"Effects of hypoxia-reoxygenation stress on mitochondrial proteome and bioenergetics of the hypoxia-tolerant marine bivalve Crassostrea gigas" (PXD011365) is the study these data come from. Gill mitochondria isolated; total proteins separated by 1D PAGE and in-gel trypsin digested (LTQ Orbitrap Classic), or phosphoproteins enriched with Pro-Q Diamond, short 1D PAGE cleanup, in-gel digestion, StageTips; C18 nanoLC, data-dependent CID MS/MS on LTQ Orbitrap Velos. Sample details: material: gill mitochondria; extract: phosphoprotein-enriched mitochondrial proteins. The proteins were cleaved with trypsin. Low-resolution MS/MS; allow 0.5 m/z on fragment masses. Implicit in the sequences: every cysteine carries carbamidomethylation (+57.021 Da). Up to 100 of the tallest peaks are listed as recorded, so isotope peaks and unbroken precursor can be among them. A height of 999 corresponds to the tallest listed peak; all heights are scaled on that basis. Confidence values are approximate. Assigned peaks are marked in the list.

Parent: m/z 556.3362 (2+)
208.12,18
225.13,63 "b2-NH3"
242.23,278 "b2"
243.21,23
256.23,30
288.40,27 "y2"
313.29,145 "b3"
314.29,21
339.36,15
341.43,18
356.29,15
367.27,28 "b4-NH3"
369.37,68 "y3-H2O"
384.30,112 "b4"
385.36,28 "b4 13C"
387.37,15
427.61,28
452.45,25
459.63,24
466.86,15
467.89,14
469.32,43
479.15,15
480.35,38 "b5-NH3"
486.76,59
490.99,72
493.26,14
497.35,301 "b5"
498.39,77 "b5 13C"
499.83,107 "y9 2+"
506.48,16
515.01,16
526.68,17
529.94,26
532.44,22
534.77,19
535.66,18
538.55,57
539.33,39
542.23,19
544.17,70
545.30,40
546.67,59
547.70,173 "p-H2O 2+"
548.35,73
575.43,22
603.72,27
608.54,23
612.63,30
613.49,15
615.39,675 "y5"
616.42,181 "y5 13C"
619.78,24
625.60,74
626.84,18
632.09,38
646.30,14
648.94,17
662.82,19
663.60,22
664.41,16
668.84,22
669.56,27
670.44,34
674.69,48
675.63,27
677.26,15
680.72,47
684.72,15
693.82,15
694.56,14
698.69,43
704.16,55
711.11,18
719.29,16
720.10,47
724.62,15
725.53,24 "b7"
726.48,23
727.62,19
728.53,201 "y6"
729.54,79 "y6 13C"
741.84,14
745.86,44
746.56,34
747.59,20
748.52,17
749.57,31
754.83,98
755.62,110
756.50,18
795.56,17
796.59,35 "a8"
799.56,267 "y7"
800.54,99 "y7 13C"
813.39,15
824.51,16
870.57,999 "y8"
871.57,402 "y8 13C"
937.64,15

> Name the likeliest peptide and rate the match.
IQAALPMVIR
Confidence: 0.99

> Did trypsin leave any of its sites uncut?
No.